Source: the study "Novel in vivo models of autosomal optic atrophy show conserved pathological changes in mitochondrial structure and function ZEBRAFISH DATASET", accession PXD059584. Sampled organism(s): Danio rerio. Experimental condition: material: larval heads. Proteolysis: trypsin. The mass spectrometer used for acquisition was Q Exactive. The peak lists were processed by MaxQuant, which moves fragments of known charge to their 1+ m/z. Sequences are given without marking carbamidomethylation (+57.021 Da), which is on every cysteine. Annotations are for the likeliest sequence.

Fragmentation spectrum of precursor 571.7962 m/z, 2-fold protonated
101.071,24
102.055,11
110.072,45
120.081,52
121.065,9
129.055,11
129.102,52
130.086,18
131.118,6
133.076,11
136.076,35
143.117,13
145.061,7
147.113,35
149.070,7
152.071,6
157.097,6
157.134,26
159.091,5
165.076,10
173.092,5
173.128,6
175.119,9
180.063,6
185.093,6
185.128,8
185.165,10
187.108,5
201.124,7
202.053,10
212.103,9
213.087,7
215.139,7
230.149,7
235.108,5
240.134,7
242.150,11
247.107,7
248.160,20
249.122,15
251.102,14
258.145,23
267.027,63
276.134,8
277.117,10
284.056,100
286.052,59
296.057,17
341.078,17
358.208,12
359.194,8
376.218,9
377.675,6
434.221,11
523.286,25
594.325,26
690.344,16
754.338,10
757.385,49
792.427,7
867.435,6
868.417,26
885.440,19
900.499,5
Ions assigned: y1 +K at 147.113, y2 +T at 248.160, y3 +Q at 376.218, y4 +F at 523.286, y5 +A at 594.325, y6 +Y at 757.385, y7 +Q at 885.440, b2 +SG at 145.061, b3 +I at 258.145, y1-H2O at 129.102, y1-NH3 at 130.086, y3-H2O at 358.208, y3-NH3 at 359.194, y7-H2O at 867.435, y7-NH3 at 868.417, y7-H2O^2 at 434.221, b3-H2O at 240.134, a3 at 230.149, imm. Q at 101.071, imm. F at 120.081, imm. Y at 136.076
Top hit: SGIQYAFQTK (99%)
Modifications: none
Chemical formula: C52H79N13O16
Error: +0.9 ppm
Backbone bonds with an ion: 8 of 9
Protein: Alanine--glyoxylate aminotransferase (agxta, Q6DG86)
Taxon: Danio rerio
Residues whose order the peaks leave open: S1-G2